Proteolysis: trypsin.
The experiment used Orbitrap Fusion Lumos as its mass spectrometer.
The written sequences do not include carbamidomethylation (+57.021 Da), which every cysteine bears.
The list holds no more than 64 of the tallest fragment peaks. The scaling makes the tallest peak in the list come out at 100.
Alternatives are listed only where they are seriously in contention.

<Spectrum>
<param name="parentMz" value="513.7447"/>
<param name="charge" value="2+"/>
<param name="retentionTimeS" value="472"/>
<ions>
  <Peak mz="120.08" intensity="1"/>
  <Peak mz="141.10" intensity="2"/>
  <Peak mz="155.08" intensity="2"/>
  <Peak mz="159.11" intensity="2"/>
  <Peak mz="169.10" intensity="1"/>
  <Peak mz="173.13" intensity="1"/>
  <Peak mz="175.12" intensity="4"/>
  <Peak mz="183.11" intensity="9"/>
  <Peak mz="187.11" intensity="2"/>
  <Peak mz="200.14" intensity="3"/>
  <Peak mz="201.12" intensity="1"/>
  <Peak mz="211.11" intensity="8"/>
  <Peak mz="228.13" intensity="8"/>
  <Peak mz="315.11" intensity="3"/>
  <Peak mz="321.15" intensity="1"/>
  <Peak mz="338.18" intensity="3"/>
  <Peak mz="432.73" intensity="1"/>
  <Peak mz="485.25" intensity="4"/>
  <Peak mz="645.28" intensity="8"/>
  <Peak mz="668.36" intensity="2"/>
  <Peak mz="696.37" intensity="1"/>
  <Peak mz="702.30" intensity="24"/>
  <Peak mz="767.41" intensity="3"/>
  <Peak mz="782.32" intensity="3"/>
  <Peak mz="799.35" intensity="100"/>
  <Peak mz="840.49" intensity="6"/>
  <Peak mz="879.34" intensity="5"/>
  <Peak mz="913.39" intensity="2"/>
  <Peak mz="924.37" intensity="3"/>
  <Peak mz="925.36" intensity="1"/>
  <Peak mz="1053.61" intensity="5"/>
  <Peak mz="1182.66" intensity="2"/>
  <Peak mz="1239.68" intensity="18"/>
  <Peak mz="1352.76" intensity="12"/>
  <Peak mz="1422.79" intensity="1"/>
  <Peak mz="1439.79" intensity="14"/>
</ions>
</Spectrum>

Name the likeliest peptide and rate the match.
LNPGCFYR
Assignment confidence: very strong

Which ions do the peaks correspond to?
- 120.08: F immonium
- 155.08: PG internal
- 175.12: y1
- 200.14: a2
- 211.11: b2-NH3
- 228.13: b2
- 315.11: PGC internal
- 321.15: y2-NH3
- 338.18: y2
- 485.25: y3
- 645.28: y4
- 702.30: y5
- 782.32: y6-NH3
- 799.35: y6
- 913.39: y7